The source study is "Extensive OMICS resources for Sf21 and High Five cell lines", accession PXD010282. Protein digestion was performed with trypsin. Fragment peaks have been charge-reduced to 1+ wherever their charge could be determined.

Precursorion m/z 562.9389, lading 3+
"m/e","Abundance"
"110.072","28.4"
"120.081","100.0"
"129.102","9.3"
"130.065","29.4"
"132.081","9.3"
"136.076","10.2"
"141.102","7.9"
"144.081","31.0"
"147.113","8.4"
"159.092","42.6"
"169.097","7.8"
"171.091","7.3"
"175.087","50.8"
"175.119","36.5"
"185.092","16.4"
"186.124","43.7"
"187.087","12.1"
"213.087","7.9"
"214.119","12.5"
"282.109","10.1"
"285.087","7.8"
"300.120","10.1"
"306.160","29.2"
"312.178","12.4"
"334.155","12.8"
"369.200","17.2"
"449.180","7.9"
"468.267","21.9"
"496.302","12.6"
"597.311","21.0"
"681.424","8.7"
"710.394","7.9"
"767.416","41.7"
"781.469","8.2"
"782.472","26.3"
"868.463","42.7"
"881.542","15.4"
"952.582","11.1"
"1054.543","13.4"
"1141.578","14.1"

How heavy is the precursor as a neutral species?
1685.795 Da [(m/z − 1.00728) × 3].

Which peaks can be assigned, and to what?
175.119  y1+ +R
312.178  y2+ +H
369.200  y3+ +G
468.267  y4+ +V
597.311  y5+ +E
710.394  y6+ +L
767.416  y7+ +G
868.463  y8+ +T
1054.543  y9+ +W
1141.578  y10+ +S
334.155  b2+ +FW
449.180  b3+ +D
306.160  a2+
185.092  internal-PS
213.087  internal-DP
282.109  internal-DPS-H2O
300.120  internal-DPS
110.072  imm H
120.081  imm F
159.092  imm W

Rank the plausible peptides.
* FWDPSWTGLEVGHR, probability 99%

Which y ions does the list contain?
y1, y2, y3, y4, y5, y6, y7, y8, y9 and y10.

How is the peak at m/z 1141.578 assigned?
The peak at m/z 1141.578 is assigned to y10+, which represents the last 10 residues (SWTGLEVGHR), charge 1+.